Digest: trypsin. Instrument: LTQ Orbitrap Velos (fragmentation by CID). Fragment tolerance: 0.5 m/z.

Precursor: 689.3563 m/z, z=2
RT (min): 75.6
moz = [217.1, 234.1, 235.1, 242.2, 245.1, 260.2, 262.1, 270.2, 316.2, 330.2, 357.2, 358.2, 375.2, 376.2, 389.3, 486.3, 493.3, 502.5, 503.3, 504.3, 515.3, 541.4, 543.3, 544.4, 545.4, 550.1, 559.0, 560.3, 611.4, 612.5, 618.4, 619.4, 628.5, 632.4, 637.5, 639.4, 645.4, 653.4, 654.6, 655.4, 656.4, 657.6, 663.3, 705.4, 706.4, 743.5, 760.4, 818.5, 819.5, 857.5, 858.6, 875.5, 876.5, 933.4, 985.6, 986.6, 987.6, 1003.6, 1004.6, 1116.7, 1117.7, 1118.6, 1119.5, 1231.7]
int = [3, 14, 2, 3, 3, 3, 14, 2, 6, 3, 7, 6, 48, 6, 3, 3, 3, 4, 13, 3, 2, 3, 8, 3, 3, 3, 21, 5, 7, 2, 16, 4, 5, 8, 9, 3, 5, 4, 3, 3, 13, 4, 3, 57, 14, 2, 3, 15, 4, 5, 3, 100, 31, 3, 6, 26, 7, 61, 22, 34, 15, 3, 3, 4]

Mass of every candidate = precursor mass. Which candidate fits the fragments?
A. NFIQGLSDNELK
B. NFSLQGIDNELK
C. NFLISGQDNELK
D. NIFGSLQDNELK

A, that is, NFIQGLSDNELK. Matches (b and y ions) = 18 for A, 13 for B, 15 for C and 12 for D.

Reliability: very high
Fragment ions: 260.2 = y2+ +LK, 389.3 = y3+ +E, 618.4 = y5+ +DN, 705.4 = y6+ +S, 818.5 = y7+ +L, 875.5 = y8+ +G, 1003.6 = y9+ +Q, 502.5 = y9++, 1116.7 = y10+ +I, 559.0 = y10++, 632.4 = y11++ +F, 262.1 = b2+ +NF, 375.2 = b3+ +I, 560.3 = b5+ +QG, 760.4 = b7+ +LS, 1118.6 = b10+ +DNE, 1231.7 = b11+ +L, 242.2 = y2-H2O+, 985.6 = y9-H2O+, 986.6 = y9-NH3+, 357.2 = b3-H2O+, 543.3 = b5-NH3+, 656.4 = b6-NH3+, 743.5 = b7-NH3+, 234.1 = a2+, 503.3 = y4+ or b4+, 376.2 = b3+ iso1, 544.4 = b5-NH3+ iso1, 619.4 = y5+ iso1, 657.6 = b6-NH3+ iso1, 706.4 = y6+ iso1, 819.5 = y7+ iso1, 876.5 = y8+ iso1, 987.6 = y9-NH3+ iso1, 1004.6 = y9+ iso1, 1117.7 = y10+ iso1, 1119.5 = b10+ iso1